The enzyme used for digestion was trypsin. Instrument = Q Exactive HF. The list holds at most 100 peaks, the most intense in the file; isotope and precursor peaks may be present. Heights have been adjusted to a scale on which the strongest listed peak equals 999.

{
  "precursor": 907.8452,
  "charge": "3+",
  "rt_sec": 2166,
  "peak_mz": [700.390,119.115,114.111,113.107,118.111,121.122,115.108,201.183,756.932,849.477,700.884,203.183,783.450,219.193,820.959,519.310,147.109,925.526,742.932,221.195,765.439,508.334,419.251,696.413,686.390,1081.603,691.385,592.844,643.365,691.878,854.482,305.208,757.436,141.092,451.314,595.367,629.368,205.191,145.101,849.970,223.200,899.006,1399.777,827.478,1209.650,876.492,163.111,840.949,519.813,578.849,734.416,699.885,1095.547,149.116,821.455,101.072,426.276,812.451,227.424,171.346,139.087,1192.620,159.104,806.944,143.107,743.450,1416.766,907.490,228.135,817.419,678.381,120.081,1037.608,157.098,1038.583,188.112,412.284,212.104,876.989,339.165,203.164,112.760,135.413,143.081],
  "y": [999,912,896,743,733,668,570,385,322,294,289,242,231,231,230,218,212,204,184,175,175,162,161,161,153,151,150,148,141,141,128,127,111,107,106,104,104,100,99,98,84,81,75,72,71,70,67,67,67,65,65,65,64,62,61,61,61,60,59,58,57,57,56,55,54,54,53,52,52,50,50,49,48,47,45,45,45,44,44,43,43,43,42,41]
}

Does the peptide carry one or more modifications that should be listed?
Yes, record an iTRAQ 8-plex tag on the N-terminus, an iTRAQ 8-plex tag on K2 and an iTRAQ 8-plex tag on K18.

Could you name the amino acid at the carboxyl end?
It is lysine (K).

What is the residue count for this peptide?
18 residues long.

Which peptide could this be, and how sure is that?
{"[iTRAQ8plex]-NK[iTRAQ8plex]GEFTNLQGVAASTSGK[iTRAQ8plex]": "99%"}

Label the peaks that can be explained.
mz,ion
451.314,y1 +K[iTRAQ8plex]
508.334,y2 +G
595.367,y3 +S
696.413,y4 +T
783.450,y5 +S
854.482,y6 +A
925.526,y7 +A
1081.603,y9 +GV
1209.650,y10 +Q
419.251,b1 +[iTRAQ8plex]-N
426.276,b2^2 +K[iTRAQ8plex]
1037.608,b4 +GE
519.310,b4^2
592.844,b5^2 +F
643.365,b6^2 +T
1399.777,b7 +N
700.390,b7^2
756.932,b8^2 +L
820.959,b9^2 +Q
849.477,b10^2 +G
899.006,b11^2 +V
765.439,y5-18
1192.620,y10-17
691.385,b7-18^2
691.878,b7-17^2
812.451,b9-17^2
840.949,b10-17^2
143.081,AA internal
157.098,GV internal
228.135,NL internal
101.072,Imm-Q
305.208,cleaved tag
113.107,tag reporter
114.111,tag reporter
115.108,tag reporter
118.111,tag reporter
119.115,tag reporter
121.122,tag reporter
519.813,b4^2 iso1
757.436,b8^2 iso1
821.455,b9^2 iso1

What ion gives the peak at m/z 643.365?
The m/z 643.365 peak is b6^2, meaning the first 6 residues (NKGEFT), charge 2+.